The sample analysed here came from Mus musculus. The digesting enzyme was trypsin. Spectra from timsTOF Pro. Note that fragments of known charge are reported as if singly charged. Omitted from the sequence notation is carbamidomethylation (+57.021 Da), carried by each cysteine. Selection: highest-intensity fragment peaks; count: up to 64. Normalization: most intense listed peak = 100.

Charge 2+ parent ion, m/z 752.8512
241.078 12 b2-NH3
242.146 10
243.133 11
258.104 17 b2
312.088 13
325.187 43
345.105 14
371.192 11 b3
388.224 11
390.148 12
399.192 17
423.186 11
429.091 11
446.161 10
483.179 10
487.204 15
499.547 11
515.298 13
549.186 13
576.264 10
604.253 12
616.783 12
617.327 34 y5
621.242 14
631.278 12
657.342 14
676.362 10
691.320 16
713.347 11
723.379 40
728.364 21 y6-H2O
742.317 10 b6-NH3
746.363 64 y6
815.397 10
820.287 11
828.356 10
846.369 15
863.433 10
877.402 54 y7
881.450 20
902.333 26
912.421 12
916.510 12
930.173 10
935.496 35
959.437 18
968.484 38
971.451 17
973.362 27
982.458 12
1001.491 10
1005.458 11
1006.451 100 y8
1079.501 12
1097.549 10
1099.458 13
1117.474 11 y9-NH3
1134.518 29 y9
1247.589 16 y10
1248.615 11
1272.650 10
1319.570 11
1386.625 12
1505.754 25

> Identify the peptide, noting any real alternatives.
* EQIQEMEAELER - firm, 99%

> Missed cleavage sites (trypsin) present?
No missed sites.